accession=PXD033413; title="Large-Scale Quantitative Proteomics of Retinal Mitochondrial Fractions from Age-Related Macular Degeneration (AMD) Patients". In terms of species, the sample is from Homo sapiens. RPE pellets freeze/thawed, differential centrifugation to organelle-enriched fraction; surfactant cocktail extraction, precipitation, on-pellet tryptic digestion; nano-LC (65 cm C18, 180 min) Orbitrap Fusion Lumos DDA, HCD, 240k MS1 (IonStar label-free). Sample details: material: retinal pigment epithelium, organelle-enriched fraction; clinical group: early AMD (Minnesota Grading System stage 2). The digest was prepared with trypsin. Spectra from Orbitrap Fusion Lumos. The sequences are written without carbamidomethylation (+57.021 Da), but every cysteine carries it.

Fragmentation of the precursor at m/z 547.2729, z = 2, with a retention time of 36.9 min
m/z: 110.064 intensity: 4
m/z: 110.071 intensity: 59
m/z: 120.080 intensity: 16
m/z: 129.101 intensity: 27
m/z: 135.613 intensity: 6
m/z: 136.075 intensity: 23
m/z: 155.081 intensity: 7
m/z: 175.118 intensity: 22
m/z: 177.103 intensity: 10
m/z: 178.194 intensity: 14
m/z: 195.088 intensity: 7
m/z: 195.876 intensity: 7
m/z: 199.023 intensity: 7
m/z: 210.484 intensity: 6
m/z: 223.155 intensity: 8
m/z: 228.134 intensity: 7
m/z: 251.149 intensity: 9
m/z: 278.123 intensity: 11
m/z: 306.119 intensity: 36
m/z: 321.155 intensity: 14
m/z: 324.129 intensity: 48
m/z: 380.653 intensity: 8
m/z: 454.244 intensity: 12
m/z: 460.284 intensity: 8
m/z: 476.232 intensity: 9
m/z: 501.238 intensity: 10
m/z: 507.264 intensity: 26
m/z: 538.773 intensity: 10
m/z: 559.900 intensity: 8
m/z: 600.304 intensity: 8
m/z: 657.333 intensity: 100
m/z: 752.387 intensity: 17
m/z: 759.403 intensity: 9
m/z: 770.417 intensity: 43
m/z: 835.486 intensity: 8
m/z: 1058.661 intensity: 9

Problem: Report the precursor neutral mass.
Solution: 1092.531 Da, which is the difference m/z − 1.00728 multiplied by 2.

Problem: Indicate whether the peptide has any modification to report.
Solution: No modification to report.

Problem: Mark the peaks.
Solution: y5+ 657.333 | imm H 110.071 | b3+ 324.129 | y6+ 770.417 | b3-H2O+ 306.119 | imm Y 136.075 | y1+ 175.118 | y2-NH3+ 321.155 | y7++ 454.244 | int(HI) 251.149 | int(HI-CO) 223.155 | int(GH) 195.088

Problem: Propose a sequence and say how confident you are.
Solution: EGHIGVYYR
Estimated probability: 0.99